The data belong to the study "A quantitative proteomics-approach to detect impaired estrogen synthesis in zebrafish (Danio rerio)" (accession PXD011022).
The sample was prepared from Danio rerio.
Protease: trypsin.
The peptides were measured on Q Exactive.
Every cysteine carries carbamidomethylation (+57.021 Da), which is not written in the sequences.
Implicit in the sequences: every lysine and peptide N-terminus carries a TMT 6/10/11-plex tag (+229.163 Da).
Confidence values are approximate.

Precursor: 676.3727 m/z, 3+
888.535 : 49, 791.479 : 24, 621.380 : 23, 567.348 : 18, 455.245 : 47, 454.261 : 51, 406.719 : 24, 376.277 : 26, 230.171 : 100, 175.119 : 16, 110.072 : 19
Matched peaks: 110.072 -> immonium H, 230.171 -> tag ion, 376.277 -> y1, 406.719 -> b5++, 454.261 -> b2, 455.245 -> b6++, 567.348 -> b3, 621.380 -> y4, 791.479 -> y6, 888.535 -> y7
Peptide matches:
* SHLMNPMVPGLTGSK, probability 99%
Calculated mass: 2026.1109 Da
Error: -7.2 ppm
Intensity explained: 96%
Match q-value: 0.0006
Protein match: Tyrosine--tRNA ligase, cytoplasmic (yars1, Q6TGS6)
Measured neutral mass: 2026.096 Da
Order not shown by the fragments: S1-H2, M4-N5, M7-V8, G10-L11, T12-S14